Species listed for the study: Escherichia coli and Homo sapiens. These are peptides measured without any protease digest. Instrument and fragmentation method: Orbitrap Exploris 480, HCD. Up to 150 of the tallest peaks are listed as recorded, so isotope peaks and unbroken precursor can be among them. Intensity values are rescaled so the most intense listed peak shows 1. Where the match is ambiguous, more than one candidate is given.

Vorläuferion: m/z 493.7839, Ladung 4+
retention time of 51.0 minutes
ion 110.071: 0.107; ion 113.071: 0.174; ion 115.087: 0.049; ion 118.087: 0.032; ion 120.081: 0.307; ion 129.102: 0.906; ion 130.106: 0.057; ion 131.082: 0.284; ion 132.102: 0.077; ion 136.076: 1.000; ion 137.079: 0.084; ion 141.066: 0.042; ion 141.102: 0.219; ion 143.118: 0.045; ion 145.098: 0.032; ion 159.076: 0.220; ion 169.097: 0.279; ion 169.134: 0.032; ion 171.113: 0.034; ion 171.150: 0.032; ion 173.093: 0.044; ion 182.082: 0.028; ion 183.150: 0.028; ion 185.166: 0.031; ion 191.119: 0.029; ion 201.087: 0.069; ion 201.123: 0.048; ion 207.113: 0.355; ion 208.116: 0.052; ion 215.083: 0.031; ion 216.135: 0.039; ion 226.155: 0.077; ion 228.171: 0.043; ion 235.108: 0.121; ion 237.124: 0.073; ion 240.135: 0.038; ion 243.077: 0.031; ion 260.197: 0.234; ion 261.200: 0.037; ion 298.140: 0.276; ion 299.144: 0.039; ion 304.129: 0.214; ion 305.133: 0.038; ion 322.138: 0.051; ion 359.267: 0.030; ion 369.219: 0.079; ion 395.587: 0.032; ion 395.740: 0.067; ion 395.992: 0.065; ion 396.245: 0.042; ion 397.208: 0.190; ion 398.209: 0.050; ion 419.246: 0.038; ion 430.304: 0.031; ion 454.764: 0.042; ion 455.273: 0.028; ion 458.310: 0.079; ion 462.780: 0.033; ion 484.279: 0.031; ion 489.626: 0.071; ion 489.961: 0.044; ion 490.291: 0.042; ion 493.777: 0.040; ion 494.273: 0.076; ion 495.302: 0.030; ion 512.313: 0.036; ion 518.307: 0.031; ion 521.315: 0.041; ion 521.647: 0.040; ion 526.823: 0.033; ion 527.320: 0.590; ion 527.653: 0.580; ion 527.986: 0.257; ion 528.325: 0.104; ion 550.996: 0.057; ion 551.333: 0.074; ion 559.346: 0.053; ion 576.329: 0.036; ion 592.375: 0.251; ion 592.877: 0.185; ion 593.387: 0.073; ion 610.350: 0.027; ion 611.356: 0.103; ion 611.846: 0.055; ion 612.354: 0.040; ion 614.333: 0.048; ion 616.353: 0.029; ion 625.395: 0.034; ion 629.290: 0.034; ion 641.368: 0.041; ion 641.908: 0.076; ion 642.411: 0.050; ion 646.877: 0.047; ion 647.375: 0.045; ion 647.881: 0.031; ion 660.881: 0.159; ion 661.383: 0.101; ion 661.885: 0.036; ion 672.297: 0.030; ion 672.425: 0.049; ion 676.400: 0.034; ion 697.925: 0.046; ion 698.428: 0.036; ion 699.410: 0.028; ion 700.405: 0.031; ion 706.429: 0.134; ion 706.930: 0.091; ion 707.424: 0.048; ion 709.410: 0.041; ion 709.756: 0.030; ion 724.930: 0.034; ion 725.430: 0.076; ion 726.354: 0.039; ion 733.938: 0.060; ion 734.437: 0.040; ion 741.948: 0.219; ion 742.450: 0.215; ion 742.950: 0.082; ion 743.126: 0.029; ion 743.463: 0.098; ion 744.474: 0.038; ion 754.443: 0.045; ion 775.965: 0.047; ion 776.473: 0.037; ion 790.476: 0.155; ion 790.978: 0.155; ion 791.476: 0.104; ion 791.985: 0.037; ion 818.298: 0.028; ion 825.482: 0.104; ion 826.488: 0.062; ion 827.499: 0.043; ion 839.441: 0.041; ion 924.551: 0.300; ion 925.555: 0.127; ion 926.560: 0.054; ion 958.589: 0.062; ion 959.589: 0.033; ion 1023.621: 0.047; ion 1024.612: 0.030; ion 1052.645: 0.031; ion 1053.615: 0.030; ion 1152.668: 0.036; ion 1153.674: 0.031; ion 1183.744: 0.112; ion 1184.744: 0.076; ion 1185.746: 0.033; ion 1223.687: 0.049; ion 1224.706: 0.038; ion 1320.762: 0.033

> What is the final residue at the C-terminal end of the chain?
It is leucine or isoleucine (L/I).

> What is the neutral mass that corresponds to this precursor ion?
With 1.00728 as the proton mass, (m/z − 1.00728) × 4 = 1971.106 Da.

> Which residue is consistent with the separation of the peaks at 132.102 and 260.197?
The step is 128.095; lysine (K) has residue mass 128.095 and matches it.

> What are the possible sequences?
GTYAPAEVPKSKALEAVKL (prob. 0.99)

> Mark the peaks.
131.082: a(2), 132.102: y(1), 136.076: immonium Y, 137.079: immonium Y isotope, 141.066: b(2)-H2O, 159.076: b(2), 240.135: int APA, 260.197: y(2), 261.200: y(2) isotope, 298.140: int PAE, 299.144: int PAE isotope, 304.129: b(3)-H2O, 305.133: b(3)-H2O isotope, 322.138: b(3), 359.267: y(3), 397.208: int PAEV, 398.209: int PAEV isotope, 430.304: y(4), 527.320: y(15)+++, 527.653: y(15)+++ isotope, 527.986: y(15)+++ 2nd isotope, 528.325: y(15)+++ 3rd isotope, 550.996: y(16)+++, 551.333: y(16)+++ isotope, 559.346: y(5), 592.375: y(11)++, 592.877: y(11)++ isotope, 641.908: y(12)++, 642.411: y(12)++ isotope, 672.297: b(7)-H2O, 672.425: y(6), 697.925: y(13)-NH3++, 698.428: y(13)-NH3++ isotope, 706.429: y(13)++, 706.930: y(13)++ isotope, 741.948: y(14)++, 742.450: y(14)++ isotope, 742.950: y(14)++ 2nd isotope, 743.463: y(7), 790.476: y(15)++, 790.978: y(15)++ isotope, 791.476: y(15)++ 2nd isotope, 958.589: y(9), 959.589: y(9) isotope, 1183.744: y(11), 1184.744: y(11) isotope, 1185.746: y(11) 2nd isotope

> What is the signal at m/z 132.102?
You are looking at y(1) at m/z 132.102, which corresponds to the last residue (L), charge 1+.